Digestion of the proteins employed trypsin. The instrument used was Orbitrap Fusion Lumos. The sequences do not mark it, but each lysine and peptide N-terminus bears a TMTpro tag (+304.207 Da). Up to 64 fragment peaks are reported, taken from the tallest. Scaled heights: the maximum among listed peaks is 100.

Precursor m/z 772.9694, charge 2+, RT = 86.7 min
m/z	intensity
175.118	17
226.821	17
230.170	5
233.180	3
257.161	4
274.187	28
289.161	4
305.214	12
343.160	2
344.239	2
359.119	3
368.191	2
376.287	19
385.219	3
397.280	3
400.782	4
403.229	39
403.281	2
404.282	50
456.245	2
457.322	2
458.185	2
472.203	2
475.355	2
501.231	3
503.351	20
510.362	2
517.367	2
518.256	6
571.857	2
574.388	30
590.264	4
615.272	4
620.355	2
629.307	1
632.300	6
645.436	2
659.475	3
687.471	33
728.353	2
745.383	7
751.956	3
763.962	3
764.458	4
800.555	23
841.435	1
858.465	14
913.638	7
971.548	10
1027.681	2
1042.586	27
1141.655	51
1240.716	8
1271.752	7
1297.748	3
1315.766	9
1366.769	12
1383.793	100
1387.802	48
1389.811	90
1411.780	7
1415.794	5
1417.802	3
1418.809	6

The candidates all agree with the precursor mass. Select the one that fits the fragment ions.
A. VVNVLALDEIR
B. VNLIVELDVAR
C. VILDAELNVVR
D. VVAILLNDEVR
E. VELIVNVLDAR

D, that is, VVAILLNDEVR.

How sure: 99%
Peak assignments: {"175.12": "y1", "257.16": "y2-NH3", "274.19": "y2", "305.21": "intact tag", "343.16": "LND internal", "359.12": "NDE internal", "376.29": "a1", "385.22": "y3-H2O", "397.28": "VAIL internal", "403.23": "y3", "404.28": "b1", "456.25": "LLND internal", "458.19": "NDEV internal", "472.20": "LNDE internal", "475.36": "a2", "501.23": "y4-NH3", "503.35": "b2", "518.26": "y4", "574.39": "b3", "615.27": "y5-NH3", "632.30": "y5", "659.48": "a4", "687.47": "b4", "728.35": "y6-NH3", "745.38": "y6", "763.96": "p-H2O 2+", "764.46": "p-NH3 2+", "800.56": "b5", "841.44": "y7-NH3", "858.47": "y7", "913.64": "b6", "971.55": "y8", "1027.68": "b7", "1042.59": "y9", "1141.66": "y10", "1271.75": "b9"}